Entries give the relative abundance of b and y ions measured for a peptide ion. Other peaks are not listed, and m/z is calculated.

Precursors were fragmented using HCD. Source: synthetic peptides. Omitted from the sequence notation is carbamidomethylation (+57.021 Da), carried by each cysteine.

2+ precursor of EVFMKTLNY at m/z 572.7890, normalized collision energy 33
182.08 100 y1
229.12 78 b2
296.12 39 y2
368.69 7 b6²⁺
376.19 24 b3
409.21 4 y3
507.23 4 b4
508.27 43 y8²⁺
510.26 10 y4
638.35 93 y5
736.37 45 b6
769.39 59 y6
849.45 5 b7
916.46 86 y7
963.50 4 b8

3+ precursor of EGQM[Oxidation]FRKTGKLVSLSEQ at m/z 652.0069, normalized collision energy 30
147.08 100 y1
187.07 1 b2
276.12 8 y2
315.13 3 b3
363.15 6 y3
462.17 2 b4
476.24 1 y4
563.27 2 y5
590.30 2 b10²⁺
646.84 4 b11²⁺
696.38 12 b12²⁺
739.89 9 b13²⁺
746.93 5 y13²⁺
775.42 3 y7
796.43 24 b14²⁺
820.45 3 y14²⁺
839.95 29 b15²⁺
884.47 1 y15²⁺
904.47 38 b16²⁺
912.99 2 y16²⁺
994.48 1 b8

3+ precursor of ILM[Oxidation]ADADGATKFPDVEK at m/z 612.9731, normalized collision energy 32
147.11 34 y1
227.18 54 b2
276.16 26 y2
367.69 1 y6²⁺
374.21 15 b3
375.22 38 y3
431.74 4 y7²⁺
445.25 1 b4
482.26 4 y8²⁺
490.25 8 y4
517.78 3 y9²⁺
546.29 36 y10²⁺
560.27 2 b5
587.30 86 y5
603.80 14 y11²⁺
631.31 1 b6
639.32 35 y12²⁺
696.84 39 y13²⁺
732.35 100 y14²⁺
734.37 56 y6
803.36 1 b8
805.87 78 y15²⁺
963.51 23 y8
1034.55 6 y9
1091.57 23 y10
1206.60 16 y11
1277.64 9 y12
1392.66 8 y13
1463.70 4 y14

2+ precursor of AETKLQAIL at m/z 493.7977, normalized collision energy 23
132.10 27 y1
201.09 16 b2
245.19 11 y2
302.13 2 b3
316.22 1 y3
336.19 2 b6²⁺
371.71 24 b7²⁺
428.25 14 b8²⁺
543.31 3 b5
671.37 9 b6
685.46 3 y6
742.41 100 b7
786.51 23 y7
855.49 35 b8

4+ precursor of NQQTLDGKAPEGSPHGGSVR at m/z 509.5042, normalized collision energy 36
175.12 11 y1
243.11 17 b2
274.19 2 y2
306.66 22 y6²⁺
355.19 30 y7²⁺
360.51 34 y11³⁺
384.19 2 y12³⁺
398.71 3 y8²⁺
426.89 2 y13³⁺
427.22 20 y9²⁺
445.90 9 y14³⁺
472.22 2 b4
475.26 64 y5
484.24 15 y15³⁺
491.74 17 y10²⁺
521.93 7 y16³⁺
540.27 100 y11²⁺
555.62 10 y17³⁺
575.78 33 y12²⁺
612.32 23 y6
639.83 3 y13²⁺
668.34 7 y14²⁺
709.37 52 y7
725.86 8 y15²⁺
782.40 2 y16²⁺
796.41 6 y8
832.92 1 y17²⁺
853.43 27 y9
956.48 2 b9
982.47 14 y10
1079.52 27 y11
1150.56 6 y12

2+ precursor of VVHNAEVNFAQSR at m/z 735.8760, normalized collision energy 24
175.12 1 y1
199.14 1 b2
262.15 2 y2
336.20 20 b3
390.21 2 y3
450.25 7 b4
461.25 3 y4
521.28 8 b5
608.32 3 y5
636.81 100 y11²⁺
650.33 7 b6
686.34 9 y12²⁺
722.36 9 y6
749.39 6 b7
821.43 9 y7
863.44 2 b8
950.47 12 y8
1010.51 1 b9
1021.51 14 y9
1081.54 2 b10
1135.55 25 y10
1209.60 1 b11
1272.61 3 y11

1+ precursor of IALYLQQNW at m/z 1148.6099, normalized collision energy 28
185.13 12 b2
205.10 8 y1
298.21 42 b3
319.14 15 y2
447.20 28 y3
461.28 100 b4
574.36 34 b5
575.26 26 y4
688.34 16 y5
702.42 40 b6
830.48 38 b7
851.40 9 y6
944.52 21 b8
964.49 7 y7

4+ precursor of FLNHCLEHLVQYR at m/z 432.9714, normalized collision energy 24
175.12 2 y1
256.63 4 b4²⁺
261.16 5 b2
283.16 2 y4²⁺
338.18 5 y2
339.70 2 y5²⁺
388.86 2 b9³⁺
406.54 1 y9³⁺
408.23 10 y6²⁺
452.23 24 y10³⁺
466.24 29 y3
472.75 2 y7²⁺
490.24 100 y11³⁺
526.24 23 b8²⁺
527.94 92 y12³⁺
529.29 6 y8²⁺
565.31 34 y4
582.78 7 b9²⁺
609.31 27 y9²⁺
632.32 2 b10²⁺
677.84 16 y10²⁺
678.39 16 y5
734.86 2 y11²⁺
815.45 4 y6
914.42 4 b7

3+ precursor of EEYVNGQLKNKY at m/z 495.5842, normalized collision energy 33
182.08 44 y1
259.09 15 b2
310.18 15 y2
424.22 20 y3
425.74 32 y7²⁺
482.76 100 y8²⁺
532.30 45 y9²⁺
552.31 27 y4
613.83 14 y10²⁺
665.40 22 y5
850.48 22 y7
964.52 29 y8

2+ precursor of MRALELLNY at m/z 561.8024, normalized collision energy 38
182.08 33 y1
288.15 5 b2
296.12 13 y2
301.16 2 b5²⁺
357.70 1 b6²⁺
359.19 4 b3
472.27 10 b4
601.31 99 b5
714.40 100 b6
827.48 41 b7
941.52 20 b8

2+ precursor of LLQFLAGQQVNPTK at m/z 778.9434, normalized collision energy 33
147.11 25 y1
227.18 33 b2
248.16 12 y2
345.21 100 y3
355.23 59 b3
459.26 58 y4
502.30 30 b4
558.32 18 y5
601.83 3 y11²⁺
615.39 5 b5
686.38 13 y6
814.44 7 y7
871.46 62 y8
942.50 67 y9
999.56 5 b9
1055.58 41 y10
1202.65 33 y11
1330.71 7 y12

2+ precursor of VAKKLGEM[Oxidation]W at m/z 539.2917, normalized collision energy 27
171.11 38 b2
205.10 38 y1
299.21 5 b3
352.13 27 y2
363.73 1 b7²⁺
427.30 13 b4
437.25 42 b8²⁺
454.24 79 y7²⁺
481.18 2 y3
489.76 100 y8²⁺
538.20 11 y4
540.39 25 b5
597.41 5 b6
651.28 18 y5
726.45 19 b7
779.38 45 y6
873.49 25 b8
907.47 63 y7
978.51 30 y8